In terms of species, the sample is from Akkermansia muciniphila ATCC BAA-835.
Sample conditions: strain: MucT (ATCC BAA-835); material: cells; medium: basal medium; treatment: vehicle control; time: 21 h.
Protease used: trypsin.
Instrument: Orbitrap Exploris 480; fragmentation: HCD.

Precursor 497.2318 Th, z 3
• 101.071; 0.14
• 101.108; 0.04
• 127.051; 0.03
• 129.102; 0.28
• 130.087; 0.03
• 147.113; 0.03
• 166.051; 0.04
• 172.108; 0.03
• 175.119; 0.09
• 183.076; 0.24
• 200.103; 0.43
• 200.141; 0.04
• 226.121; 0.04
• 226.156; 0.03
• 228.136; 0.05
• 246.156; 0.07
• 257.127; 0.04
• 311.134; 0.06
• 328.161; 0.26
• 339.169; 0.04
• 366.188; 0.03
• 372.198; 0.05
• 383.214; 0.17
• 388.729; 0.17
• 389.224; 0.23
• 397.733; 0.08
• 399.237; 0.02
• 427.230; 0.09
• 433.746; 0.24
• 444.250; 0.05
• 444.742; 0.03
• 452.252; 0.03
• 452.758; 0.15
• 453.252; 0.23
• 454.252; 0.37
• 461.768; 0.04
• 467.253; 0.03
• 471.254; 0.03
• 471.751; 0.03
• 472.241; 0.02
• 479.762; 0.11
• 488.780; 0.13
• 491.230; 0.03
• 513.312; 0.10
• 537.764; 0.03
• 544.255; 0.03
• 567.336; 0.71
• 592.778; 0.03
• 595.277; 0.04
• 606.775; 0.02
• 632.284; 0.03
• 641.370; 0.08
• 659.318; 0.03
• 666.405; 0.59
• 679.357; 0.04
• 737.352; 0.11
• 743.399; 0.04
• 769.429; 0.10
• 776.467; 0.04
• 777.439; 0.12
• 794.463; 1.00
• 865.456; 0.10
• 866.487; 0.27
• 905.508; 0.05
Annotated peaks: 147.11 (y1); 544.26 (y4); 743.40 (y6); 372.20 (y6²⁺); 472.24 (y8²⁺); 537.76 (y9²⁺); 595.28 (y10²⁺); 659.32 (y11²⁺); 606.78 (b11²⁺); 129.10 (y1-H2O); 130.09 (y1-NH3); 328.16 (y5-NH3²⁺); 491.23 (parent-H2O³⁺); 101.11 (immonium K)
Call: GDKDMAEAKEHMK - highly likely, 90%
Chemical formula: C60H100N18O22S2
Monoisotopic mass: 1488.6701 Da
Error: +2.3 ppm
Bond coverage: 8 of 12
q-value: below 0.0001
Protein: Late embryogenesis abundant protein (Amuc_0882, B2UQI0)
Protein positions: 33-45
Stretches of unproven order: G1-D2, A6-E7, A8-K9, E10-H11